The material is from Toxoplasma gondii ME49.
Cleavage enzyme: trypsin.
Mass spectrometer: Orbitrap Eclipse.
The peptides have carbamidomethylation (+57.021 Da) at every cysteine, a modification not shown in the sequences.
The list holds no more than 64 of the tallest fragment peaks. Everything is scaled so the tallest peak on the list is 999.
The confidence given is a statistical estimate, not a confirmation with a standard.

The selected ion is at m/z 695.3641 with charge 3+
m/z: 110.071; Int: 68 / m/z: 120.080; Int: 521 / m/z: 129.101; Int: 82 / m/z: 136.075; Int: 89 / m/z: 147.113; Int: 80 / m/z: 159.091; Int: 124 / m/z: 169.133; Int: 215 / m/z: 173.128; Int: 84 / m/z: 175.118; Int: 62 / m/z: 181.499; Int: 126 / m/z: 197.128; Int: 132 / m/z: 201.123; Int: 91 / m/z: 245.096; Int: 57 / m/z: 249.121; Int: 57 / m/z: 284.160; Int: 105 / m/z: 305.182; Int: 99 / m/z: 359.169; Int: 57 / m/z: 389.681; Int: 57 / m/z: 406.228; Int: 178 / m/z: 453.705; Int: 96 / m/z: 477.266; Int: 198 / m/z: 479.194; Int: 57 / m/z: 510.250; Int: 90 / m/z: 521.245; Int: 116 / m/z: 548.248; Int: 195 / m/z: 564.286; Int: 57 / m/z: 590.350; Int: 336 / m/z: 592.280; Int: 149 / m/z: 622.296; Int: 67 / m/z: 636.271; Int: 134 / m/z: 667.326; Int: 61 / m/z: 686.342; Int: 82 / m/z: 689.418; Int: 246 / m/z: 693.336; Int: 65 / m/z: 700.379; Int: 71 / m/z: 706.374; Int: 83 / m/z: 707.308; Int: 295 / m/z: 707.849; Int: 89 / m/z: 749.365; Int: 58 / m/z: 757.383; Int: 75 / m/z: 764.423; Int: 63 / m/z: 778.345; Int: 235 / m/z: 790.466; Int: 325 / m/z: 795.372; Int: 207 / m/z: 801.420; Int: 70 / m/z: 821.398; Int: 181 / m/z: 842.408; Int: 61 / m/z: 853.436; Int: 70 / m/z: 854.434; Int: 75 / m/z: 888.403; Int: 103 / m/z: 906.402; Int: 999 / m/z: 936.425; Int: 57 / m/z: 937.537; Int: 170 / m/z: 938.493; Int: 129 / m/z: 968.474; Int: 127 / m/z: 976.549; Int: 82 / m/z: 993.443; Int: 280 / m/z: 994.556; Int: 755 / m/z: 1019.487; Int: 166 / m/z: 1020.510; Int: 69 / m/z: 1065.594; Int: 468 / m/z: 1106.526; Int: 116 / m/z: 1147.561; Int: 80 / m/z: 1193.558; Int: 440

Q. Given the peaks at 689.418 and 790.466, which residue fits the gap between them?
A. They sit 101.048 apart, and that matches threonine (T) (residue mass 101.048).

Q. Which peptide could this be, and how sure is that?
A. APM[+15.9949]YLDAQIAGFTVLATSAK
Probability correct: 0.99

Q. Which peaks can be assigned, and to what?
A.
906.402  b8
994.556  y10
120.080  imm. F
1065.594  y11
590.350  y6
790.466  y8
707.308  b6
689.418  y7
778.345  b7
477.266  y5
406.228  y4
937.537  y9
1019.487  b9
592.280  b5
636.271  int PM[+15.9949]YLD
521.245  int PM[+15.9949]YL
305.182  y3
201.123  y2-NH3
136.075  imm. Y
129.101  y1-H2O
976.549  y10-H2O
147.113  y1
842.408  b8-CH4SO
479.194  b4
245.096  int PM[+15.9949]
564.286  a5
249.121  int FT

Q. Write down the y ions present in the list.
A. y1, y3, y4, y5, y6, y7, y8, y9, y10 and y11.

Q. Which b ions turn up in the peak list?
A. b4, b5, b6, b7, b8 and b9.

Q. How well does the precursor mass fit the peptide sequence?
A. The theoretical m/z is 695.3626, which gives an error of +2.2 ppm.